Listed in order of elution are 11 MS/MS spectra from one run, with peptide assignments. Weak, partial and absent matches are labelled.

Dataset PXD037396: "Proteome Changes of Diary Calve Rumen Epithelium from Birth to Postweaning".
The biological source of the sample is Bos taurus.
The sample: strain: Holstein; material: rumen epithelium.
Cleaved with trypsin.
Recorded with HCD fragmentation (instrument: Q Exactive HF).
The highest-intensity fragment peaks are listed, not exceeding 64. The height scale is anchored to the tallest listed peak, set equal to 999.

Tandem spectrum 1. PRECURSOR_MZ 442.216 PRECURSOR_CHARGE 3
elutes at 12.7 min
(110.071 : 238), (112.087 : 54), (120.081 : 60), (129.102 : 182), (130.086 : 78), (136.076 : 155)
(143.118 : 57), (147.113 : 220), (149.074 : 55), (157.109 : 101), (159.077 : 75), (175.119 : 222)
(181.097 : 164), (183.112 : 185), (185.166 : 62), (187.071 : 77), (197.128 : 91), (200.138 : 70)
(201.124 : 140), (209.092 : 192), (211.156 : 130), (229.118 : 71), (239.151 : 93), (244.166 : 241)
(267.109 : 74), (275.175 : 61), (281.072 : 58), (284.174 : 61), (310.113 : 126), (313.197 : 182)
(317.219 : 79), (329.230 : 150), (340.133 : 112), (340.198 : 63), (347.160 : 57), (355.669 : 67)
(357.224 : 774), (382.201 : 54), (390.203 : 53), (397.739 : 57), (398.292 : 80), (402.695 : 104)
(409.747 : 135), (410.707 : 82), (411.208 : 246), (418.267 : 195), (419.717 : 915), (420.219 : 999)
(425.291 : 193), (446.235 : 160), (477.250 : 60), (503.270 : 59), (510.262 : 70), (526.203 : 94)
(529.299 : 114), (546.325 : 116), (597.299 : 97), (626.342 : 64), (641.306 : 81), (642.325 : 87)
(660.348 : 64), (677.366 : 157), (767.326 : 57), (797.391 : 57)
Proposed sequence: EVIDAAESPEHK - good
PTMs: none; Backbone bonds with an ion: 6 of 11; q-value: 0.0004; Protein's organism: Bos taurus
Fragment assignments: y1 = 147.11, y2 = 284.17, y4 = 510.26, y5 = 597.30, y7 = 797.39, b2 = 229.12, y1-H2O = 129.10, y1-NH3 = 130.09, a2 = 201.12, immonium H = 110.07

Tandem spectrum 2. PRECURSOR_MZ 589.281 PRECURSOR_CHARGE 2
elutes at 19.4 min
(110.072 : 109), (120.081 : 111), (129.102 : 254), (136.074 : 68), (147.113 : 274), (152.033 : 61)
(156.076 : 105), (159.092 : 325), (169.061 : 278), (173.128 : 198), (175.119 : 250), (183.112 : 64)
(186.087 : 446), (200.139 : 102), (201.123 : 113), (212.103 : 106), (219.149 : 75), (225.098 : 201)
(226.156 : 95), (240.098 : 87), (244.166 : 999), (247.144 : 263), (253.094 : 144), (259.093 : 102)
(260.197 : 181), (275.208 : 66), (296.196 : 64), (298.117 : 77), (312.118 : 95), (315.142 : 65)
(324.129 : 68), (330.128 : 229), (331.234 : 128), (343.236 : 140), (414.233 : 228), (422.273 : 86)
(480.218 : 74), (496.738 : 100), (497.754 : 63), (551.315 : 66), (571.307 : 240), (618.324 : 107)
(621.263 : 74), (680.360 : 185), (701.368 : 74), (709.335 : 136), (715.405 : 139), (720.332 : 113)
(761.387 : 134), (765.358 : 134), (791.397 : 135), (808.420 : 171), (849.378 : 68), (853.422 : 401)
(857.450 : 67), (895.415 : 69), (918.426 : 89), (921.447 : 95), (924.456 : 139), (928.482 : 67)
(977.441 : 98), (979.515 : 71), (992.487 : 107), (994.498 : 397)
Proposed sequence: TVQEVAEMDR - good
PTMs: none; Backbone bonds with an ion: 5 of 9; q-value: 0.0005; Protein's organism: Bos taurus
Fragment assignments: y1 = 175.12, y5 = 621.26, y6 = 720.33, y7 = 849.38, y8 = 977.44, b2 = 201.12, y8-H2O^2 = 480.22, b2-H2O = 183.11, a2 = 173.13

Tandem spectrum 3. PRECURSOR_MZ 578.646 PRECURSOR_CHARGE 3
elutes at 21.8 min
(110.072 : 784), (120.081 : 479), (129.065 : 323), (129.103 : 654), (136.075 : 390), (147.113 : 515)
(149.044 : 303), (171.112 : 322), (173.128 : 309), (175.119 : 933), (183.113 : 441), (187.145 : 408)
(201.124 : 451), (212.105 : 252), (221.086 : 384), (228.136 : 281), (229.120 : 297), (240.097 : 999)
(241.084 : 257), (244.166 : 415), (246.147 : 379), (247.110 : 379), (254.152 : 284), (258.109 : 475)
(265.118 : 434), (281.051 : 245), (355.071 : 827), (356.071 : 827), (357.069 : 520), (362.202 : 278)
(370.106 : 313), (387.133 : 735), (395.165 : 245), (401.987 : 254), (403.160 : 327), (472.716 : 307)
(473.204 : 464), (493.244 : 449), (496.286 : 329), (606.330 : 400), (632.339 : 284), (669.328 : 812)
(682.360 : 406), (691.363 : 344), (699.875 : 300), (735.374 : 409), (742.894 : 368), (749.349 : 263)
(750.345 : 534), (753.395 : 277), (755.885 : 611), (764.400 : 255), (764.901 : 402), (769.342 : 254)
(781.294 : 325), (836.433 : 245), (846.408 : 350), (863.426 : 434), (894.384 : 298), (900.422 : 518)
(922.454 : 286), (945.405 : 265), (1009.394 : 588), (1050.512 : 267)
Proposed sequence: VTAVVTLQEGHSLSHR - good
PTMs: none; Backbone bonds with an ion: 5 of 15; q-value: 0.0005; Protein's organism: Bos taurus
Fragment assignments: y1 = 175.12, y8 = 922.45, y9 = 1050.51, y12^2 = 682.36, b2 = 201.12, b2-H2O = 183.11, b3-H2O = 254.15, a2 = 173.13, a3 = 244.17, immonium H = 110.07

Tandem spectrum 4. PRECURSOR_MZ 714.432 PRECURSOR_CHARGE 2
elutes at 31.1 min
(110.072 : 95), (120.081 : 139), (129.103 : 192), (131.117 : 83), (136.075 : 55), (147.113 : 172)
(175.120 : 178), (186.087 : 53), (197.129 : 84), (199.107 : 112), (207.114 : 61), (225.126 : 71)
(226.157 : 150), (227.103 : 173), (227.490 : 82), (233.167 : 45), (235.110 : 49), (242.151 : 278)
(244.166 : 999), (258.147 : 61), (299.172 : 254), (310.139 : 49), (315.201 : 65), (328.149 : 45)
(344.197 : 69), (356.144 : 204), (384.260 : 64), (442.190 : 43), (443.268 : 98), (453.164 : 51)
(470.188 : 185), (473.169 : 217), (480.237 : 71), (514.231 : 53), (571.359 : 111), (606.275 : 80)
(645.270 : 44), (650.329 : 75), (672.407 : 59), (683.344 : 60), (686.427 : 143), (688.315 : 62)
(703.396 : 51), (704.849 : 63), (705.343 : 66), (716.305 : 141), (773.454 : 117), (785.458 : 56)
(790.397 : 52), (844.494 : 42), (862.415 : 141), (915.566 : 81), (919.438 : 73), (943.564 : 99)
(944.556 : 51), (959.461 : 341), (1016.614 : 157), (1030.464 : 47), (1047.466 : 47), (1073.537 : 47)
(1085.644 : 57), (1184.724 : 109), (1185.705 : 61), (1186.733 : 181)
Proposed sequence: LQGITTKPVFVPK - firm
PTMs: none; Backbone bonds with an ion: 8 of 12; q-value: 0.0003; Protein's organism: Bos taurus
Fragment assignments: y1 = 147.11, y2 = 244.17, y6 = 686.43, y8 = 915.57, y9 = 1016.61, y11 = 1186.73, b2 = 242.15, b3 = 299.17, b10 = 1085.64, b11 = 1184.72, y1-H2O = 129.10, y2-H2O = 226.16, b2-NH3 = 225.13, int PVF = 344.20, int PVFV = 443.27, immonium F = 120.08

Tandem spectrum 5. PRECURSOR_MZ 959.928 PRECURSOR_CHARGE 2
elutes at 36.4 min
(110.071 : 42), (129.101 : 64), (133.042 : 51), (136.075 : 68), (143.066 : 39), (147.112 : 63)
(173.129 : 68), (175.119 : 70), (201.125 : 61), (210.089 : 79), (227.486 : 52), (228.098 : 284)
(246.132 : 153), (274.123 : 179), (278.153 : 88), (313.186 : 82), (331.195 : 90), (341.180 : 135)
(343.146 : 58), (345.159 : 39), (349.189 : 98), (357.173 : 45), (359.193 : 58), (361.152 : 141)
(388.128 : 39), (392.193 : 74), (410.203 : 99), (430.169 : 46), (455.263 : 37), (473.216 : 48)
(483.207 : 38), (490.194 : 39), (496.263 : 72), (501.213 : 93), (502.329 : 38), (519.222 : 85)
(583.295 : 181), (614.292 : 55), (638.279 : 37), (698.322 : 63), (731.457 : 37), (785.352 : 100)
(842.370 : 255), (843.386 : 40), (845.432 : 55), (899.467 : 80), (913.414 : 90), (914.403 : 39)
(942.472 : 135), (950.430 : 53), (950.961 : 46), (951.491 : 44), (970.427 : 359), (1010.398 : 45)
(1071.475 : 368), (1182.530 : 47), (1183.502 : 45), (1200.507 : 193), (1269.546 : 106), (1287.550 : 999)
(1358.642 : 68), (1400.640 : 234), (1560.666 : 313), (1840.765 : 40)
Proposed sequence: ASSIC(cam)ISETGAGSDSFAMK - firm
PTMs: carbamidomethylation on C5; Backbone bonds with an ion: 15 of 18; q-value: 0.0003; Protein's organism: Bos taurus
Fragment assignments: y1 = 147.11, y2 = 278.15, y3 = 349.19, y4 = 496.26, y5 = 583.30, y6 = 698.32, y7 = 785.35, y8 = 842.37, y9 = 913.41, y10 = 970.43, y11 = 1071.48, y12 = 1200.51, y13 = 1287.55, y14 = 1400.64, y15 = 1560.67, b4 = 359.19, b5 = 519.22, y1-H2O = 129.10, y12-NH3 = 1183.50, y13-H2O = 1269.55, b3-H2O = 228.10, b4-H2O = 341.18, b5-H2O = 501.21, b6-H2O = 614.29, a4 = 331.20, int SI-CO = 173.13, int SI = 201.13, int IC(cam) = 274.12, int SIC(cam)-H2O = 343.15, int SIC(cam) = 361.15, int C(cam)ISE = 490.19, immonium C(cam) = 133.04

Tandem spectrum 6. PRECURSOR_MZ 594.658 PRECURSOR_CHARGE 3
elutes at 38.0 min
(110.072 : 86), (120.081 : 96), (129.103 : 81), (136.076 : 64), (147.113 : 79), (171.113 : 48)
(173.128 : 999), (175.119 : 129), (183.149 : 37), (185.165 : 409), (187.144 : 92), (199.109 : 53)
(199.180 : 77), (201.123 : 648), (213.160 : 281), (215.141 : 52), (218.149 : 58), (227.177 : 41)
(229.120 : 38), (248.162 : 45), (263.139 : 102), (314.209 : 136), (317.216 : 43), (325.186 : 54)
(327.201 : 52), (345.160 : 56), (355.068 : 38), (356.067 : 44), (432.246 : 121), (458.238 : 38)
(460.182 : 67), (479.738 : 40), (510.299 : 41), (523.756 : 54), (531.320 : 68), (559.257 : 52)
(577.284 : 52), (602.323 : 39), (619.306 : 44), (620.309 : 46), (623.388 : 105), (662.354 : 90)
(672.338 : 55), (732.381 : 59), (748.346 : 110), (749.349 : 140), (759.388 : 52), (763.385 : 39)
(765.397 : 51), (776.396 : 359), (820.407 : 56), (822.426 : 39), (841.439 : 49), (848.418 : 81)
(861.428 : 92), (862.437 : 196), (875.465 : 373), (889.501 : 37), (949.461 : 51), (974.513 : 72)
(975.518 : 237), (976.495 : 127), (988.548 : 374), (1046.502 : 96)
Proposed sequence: GKIPNLLPEGSVDVDTK - good
PTMs: none; Backbone bonds with an ion: 7 of 16; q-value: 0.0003; Protein's organism: Bos taurus
Fragment assignments: y1 = 147.11, y2 = 248.16, y5 = 577.28, y7 = 763.39, y8 = 820.41, y10 = 1046.50, y10^2 = 523.76, b6 = 623.39, y1-H2O = 129.10
Probable second peptide in the scan: TVIVNMVDVAK (2+, m/z 594.84): b2 = 201.12, y2 = 218.15, b3 = 314.21, y4 = 432.25, y6 = 662.35, y7 = 776.40, y8 = 875.47, y9 = 988.55

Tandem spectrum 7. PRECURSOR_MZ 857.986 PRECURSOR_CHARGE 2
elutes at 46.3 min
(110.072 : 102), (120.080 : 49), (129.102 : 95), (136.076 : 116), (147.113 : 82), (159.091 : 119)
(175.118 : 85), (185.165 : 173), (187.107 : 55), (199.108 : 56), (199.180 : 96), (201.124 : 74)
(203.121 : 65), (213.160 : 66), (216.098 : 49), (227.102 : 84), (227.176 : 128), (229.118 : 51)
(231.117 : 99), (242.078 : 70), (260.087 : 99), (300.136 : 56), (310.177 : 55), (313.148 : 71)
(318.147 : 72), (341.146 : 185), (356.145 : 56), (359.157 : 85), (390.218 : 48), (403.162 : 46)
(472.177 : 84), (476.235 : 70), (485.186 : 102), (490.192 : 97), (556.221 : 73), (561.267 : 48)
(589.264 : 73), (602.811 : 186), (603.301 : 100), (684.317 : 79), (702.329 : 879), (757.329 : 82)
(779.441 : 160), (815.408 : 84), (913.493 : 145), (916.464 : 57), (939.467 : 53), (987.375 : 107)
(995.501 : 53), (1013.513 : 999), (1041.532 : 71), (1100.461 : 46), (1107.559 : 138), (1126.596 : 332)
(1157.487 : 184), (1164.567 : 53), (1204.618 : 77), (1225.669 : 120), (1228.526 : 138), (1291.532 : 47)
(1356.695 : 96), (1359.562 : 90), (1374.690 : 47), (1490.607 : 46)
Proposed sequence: KIVSQQGITAWVAWK - speculative; alternatively KIVSQQGLTAWVAWK - speculative
Leucine and isoleucine cannot be told apart here.
Fragment assignments for the first candidate: y1 = 147.11, y12 = 1374.69, y1-H2O = 129.10, y12-H2O = 1356.70, immonium W = 159.09
Probable second peptide in the scan: LLMMAGIDDC(cam)YTSAR (2+, m/z 858.89): y1 = 175.12, b2 = 227.18, y6 = 757.33, y9 = 1100.46, y10 = 1157.49, y11 = 1228.53, y12 = 1359.56, y13 = 1490.61

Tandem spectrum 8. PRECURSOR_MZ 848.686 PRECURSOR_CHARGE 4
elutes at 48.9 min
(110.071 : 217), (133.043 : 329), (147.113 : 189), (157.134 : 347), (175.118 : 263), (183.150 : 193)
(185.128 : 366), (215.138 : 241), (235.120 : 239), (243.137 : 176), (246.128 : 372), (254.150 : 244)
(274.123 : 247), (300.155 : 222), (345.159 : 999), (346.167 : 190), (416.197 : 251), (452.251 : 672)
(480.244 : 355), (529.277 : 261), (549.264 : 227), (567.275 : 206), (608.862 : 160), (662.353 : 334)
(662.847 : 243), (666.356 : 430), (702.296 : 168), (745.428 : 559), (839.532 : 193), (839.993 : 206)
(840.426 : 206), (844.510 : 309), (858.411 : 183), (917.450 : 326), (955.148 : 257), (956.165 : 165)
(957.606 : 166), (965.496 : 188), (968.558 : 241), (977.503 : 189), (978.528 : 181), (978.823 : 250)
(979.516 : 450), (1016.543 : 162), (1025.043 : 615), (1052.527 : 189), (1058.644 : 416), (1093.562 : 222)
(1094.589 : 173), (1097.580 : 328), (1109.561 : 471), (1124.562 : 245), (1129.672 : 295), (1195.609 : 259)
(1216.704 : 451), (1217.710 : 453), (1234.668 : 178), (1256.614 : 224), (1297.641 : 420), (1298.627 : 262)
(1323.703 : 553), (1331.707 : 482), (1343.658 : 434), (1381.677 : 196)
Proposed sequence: IAC(cam)LALGTNEYHPFTLTSAPHEETLSLHIR - good
PTMs: carbamidomethylation on C3; Backbone bonds with an ion: 12 of 29; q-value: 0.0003; Protein's organism: Bos taurus
Fragment assignments: y1 = 175.12, y8 = 968.56, y9 = 1097.58, y10 = 1234.67, y11 = 1331.71, y11^2 = 666.36, y18^2 = 1025.04, y19^2 = 1093.56, y24^3 = 917.45, y25^3 = 955.15, y26^3 = 978.82, y27^3 = 1016.54, b2 = 185.13, b3 = 345.16, b5 = 529.28, b12 = 1343.66, a2 = 157.13, int AC(cam)LA = 416.20, immonium H = 110.07, immonium C(cam) = 133.04

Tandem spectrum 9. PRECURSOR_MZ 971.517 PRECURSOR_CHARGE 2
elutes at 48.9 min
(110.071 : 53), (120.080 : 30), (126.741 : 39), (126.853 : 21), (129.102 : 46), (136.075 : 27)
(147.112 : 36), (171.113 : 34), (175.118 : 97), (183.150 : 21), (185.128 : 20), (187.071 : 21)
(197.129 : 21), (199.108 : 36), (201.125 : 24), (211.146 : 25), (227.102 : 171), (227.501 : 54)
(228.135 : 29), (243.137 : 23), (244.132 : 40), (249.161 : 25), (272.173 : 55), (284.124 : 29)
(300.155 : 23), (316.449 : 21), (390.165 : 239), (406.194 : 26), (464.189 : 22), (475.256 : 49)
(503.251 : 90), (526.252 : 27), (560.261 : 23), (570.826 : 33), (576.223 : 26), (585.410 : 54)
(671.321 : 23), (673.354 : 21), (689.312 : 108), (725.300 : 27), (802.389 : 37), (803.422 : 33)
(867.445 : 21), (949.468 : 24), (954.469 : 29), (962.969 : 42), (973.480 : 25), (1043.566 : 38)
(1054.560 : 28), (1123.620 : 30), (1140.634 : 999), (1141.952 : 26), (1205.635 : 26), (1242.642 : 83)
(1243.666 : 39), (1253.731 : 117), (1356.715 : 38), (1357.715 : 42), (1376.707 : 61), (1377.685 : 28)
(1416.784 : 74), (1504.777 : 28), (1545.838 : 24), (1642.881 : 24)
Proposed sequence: LGEPEYIPSQQDILLAR - firm
PTMs: none; Backbone bonds with an ion: 9 of 16; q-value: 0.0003; Protein's organism: Bos taurus
Fragment assignments: y1 = 175.12, y5 = 585.41, y9 = 1043.57, y10 = 1140.63, y10^2 = 570.83, y11 = 1253.73, y12 = 1416.78, y13 = 1545.84, y14 = 1642.88, b2 = 171.11, b3 = 300.16, b5 = 526.25, b6 = 689.31, b7 = 802.39, y10-NH3 = 1123.62, int IP-CO = 183.15, int LA = 185.13, int GE = 187.07, int EP-CO = 199.11, int IP = 211.15, int EP = 227.10, int GEP = 284.12, int PEY = 390.17, int EYI = 406.19, int PEYI = 503.25, immonium Y = 136.08

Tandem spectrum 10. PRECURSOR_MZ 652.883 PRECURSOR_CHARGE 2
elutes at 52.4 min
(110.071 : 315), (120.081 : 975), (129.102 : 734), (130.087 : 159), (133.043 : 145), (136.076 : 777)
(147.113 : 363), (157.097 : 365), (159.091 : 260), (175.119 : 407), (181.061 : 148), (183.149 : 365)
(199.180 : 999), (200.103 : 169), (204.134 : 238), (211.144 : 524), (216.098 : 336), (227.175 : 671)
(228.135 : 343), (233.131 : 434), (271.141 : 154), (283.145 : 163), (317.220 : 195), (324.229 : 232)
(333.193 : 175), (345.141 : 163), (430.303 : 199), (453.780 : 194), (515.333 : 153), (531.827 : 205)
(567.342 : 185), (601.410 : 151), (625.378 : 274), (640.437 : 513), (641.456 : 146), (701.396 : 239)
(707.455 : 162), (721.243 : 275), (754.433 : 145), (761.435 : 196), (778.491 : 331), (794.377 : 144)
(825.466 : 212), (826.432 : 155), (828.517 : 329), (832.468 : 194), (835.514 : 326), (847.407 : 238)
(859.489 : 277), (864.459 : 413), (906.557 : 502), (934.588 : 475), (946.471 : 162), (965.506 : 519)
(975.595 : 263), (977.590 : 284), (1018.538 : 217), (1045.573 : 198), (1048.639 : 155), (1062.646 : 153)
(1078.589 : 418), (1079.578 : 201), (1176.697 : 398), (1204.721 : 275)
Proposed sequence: LLLTYADNILR - good
PTMs: none; Backbone bonds with an ion: 6 of 10
Fragment assignments: y1 = 175.12, y4 = 515.33, y6 = 701.40, y7 = 864.46, y8 = 965.51, y9 = 1078.59, b2 = 227.18, a2 = 199.18, immonium Y = 136.08
Probable second peptide in the scan: LIHFSGVALGEAC(cam)TIVLR (3+, m/z 652.70): y6 = 761.44, b8 = 825.47, y7 = 832.47, y9 = 1018.54

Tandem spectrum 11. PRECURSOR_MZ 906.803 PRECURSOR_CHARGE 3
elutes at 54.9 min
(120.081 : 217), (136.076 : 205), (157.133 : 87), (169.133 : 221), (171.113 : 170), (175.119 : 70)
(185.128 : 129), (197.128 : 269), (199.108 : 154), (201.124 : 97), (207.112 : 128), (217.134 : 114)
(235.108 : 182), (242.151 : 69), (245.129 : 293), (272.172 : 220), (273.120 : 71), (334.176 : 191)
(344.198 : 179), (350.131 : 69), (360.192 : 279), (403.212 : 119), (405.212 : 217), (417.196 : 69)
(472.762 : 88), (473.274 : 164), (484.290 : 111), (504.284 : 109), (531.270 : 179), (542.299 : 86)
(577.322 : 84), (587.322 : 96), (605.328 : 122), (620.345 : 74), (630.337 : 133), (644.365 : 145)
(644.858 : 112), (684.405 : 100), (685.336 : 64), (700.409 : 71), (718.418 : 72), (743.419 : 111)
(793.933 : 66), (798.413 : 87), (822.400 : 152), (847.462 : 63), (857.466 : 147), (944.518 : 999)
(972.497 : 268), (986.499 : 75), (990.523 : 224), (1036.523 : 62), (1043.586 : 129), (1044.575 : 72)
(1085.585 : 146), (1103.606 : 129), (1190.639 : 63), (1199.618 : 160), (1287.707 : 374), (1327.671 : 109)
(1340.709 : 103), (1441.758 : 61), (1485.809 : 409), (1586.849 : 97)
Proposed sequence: AYVAVLGDIM(ox)GTALQNLDNLVQMPR - firm
PTMs: oxidation on M10; Backbone bonds with an ion: 15 of 24; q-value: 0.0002; Protein's organism: Bos taurus
Fragment assignments: y1 = 175.12, y2 = 272.17, y3 = 403.21, y4 = 531.27, y5 = 630.34, y6 = 743.42, y7 = 857.47, y8 = 972.50, y9 = 1085.59, y10 = 1199.62, y11 = 1327.67, b2 = 235.11, b3 = 334.18, b4 = 405.21, b5 = 504.28, y14-NH3^2 = 798.41, a2 = 207.11, immonium Y = 136.08